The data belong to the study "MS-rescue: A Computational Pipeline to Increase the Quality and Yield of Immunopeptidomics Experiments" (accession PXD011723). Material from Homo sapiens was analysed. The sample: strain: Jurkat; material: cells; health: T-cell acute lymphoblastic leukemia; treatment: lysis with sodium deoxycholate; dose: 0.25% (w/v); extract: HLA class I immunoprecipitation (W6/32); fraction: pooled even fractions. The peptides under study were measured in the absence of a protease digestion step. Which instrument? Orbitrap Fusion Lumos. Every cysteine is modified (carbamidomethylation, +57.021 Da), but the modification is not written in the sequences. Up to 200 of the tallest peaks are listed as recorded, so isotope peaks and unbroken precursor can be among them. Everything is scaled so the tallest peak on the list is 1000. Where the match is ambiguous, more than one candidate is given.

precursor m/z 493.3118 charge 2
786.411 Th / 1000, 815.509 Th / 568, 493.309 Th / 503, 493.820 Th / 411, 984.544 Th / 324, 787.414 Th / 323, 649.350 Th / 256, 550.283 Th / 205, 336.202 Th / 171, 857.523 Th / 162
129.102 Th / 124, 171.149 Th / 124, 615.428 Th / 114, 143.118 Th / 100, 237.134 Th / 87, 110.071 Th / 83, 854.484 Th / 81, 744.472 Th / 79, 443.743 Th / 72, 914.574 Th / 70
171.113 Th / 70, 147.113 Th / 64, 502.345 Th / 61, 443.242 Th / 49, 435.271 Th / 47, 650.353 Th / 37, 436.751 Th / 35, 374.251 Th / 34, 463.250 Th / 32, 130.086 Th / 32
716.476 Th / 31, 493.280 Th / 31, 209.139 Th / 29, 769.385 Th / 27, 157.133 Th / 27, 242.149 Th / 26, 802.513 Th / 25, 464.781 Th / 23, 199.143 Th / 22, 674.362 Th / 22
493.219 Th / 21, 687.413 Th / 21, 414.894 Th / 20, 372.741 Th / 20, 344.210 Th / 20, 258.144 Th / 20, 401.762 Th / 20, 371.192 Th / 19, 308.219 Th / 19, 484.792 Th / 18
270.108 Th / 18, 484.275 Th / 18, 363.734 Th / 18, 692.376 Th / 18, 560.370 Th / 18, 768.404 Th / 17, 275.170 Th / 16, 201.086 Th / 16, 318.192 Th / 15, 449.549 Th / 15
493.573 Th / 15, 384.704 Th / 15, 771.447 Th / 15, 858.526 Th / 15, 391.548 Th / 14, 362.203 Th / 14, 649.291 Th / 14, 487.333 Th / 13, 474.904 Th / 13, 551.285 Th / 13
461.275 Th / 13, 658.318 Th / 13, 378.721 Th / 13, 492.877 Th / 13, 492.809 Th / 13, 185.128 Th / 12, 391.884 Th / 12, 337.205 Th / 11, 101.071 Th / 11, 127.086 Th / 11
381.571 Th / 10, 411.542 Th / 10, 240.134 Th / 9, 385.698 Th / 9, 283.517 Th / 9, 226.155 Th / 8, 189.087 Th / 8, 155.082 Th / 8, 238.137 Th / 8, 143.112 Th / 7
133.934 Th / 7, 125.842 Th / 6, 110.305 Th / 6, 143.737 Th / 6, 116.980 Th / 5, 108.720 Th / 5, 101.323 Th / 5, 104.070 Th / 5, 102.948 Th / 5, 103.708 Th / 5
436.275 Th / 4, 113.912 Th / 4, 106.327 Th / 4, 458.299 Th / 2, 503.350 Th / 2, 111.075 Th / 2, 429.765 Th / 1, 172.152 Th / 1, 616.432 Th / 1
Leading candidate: AVAELKARK (secure)
Mass error: +1.0 ppm; Matched intensity: 30%; Source protein: Glycine--tRNA ligase (GARS1, P41250); Observed mass: 984.609 Da; Stretches of unproven order: A7-R8
Explained peaks: [(129.102, "y1-H2O"), (130.086, "y1-NH3"), (143.118, "a2"), (147.113, "y1"), (171.113, "b2"), (242.149, "b3"), (308.219, "y5++"), (363.734, "y6-H2O++"), (371.192, "b4"), (372.741, "y6++"), (374.251, "y3"), (484.275, "b5"), (493.309, "parent++"), (502.345, "y4"), (503.350, "y4 iso1"), (615.428, "y5"), (616.432, "y5 iso1"), (744.472, "y6"), (815.509, "y7"), (914.574, "y8")]
Further peaks fit a co-eluting peptide: GPDTKRAKL, 2+, precursor 493.29. Ions: b2 155.082, b3 270.108, y4 487.333, y6 716.476, b8 854.484